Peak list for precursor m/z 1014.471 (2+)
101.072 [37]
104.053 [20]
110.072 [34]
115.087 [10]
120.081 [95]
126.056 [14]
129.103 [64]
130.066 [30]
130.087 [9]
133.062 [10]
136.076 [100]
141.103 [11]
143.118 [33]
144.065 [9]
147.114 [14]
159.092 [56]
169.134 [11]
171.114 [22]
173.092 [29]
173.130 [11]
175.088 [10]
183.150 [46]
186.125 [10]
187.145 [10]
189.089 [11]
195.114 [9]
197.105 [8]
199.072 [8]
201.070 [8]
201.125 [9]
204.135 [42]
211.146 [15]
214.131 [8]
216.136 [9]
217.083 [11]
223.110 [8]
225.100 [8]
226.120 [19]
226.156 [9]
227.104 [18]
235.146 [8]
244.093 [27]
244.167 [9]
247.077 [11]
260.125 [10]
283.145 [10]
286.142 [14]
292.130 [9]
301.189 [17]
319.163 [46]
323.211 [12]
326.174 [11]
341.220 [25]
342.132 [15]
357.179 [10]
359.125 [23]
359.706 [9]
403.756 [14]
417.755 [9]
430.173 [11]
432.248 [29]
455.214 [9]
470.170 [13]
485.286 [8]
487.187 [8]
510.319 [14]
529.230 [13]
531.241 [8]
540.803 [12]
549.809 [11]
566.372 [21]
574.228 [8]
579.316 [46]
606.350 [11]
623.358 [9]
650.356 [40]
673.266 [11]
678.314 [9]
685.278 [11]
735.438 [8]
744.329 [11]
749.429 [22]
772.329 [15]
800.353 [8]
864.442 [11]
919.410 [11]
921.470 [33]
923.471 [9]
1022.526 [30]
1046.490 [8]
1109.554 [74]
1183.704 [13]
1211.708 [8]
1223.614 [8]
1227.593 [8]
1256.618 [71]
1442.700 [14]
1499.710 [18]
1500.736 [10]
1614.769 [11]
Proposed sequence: AVDQDGWFSTGDVAFIDGK
Chance of being right: 99%
Elemental formula: C91H130N22O31
Theoretical neutral mass: 2026.9272 Da
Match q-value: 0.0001
Protein match: Long-chain-fatty-acid--CoA ligase 2 (FAA2, P39518)
Protein's organism: Saccharomyces cerevisiae
Observed mass: 2026.927 Da
Order not shown by the fragments: A1-V2
Peaks accounted for:
ion	m/z
imm F	120.081
y11	1109.554
y12	1256.618
y1-H2O	129.103
imm W	159.092
y3	319.163
y5	579.316
y2	204.135
y6	650.356
imm Q	101.072
a2	143.118
y9	921.470
y10	1022.526
y4	432.248
internal DQ	244.093
internal DQD	359.125
b2	171.114
y7	749.429
y14	1499.710
b7	772.329
y1	147.114
y13	1442.700
b3	286.142
b5	529.230
internal ST	189.089
b8	919.410
y8	864.442
y15	1614.769
y2-H2O	186.125
y1-NH3	130.087

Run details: The sample originates from Saccharomyces cerevisiae. Experimental condition: material: mitochondria; method: Orbitrap Exploris 480, DDA positive mode. Digestion of the proteins employed trypsin.